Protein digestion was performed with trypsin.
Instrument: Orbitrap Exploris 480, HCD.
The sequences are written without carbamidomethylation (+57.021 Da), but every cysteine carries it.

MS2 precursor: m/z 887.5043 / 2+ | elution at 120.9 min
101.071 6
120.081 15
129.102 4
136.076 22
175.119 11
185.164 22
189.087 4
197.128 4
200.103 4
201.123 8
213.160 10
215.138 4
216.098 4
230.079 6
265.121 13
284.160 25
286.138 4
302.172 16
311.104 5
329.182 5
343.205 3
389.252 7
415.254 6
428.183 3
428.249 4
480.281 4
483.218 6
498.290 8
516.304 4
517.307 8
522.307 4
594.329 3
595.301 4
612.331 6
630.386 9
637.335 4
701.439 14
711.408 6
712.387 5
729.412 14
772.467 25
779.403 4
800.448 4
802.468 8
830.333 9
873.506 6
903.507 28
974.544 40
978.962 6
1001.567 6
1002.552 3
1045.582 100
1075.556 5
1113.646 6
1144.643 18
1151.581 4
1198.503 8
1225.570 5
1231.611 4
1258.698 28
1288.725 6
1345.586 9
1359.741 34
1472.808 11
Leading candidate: TSILTNVAAMAALQTLR
Chance of being right: 0.90
Other possibilities: nothing close
PTMs: none | Chemical formula: C76H136N22O24S | Calculated mass: 1772.9819 Da | Backbone bonds with an ion: 14 of 16 | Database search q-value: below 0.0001 | Precursor neutral mass: 1772.994 Da | Order not shown by the fragments: T1-S2, T15-L16
Fragment assignments:
ion	m/z
y1 +R	175.119
y3 +TL	389.252
y4 +Q	517.307
y5 +L	630.386
y6 +A	701.439
y7 +A	772.467
y8 +M	903.507
y9 +A	974.544
y10 +A	1045.582
y11 +V	1144.643
y12 +N	1258.698
y13 +T	1359.741
y14 +L	1472.808
b2 +TS	189.087
b3 +I	302.172
b4 +L	415.254
b5 +T	516.304
b7 +NV	729.412
b8 +A	800.448
b3-H2O	284.160
b5-H2O	498.290
b6-H2O	612.331
b7-H2O	711.408
b7-NH3	712.387
int. LT-H2O	197.128
int. SI	201.123
int. LT	215.138
int. TN	216.098
int. LTN	329.182
int. LTNV	428.249
Imm-Q	101.071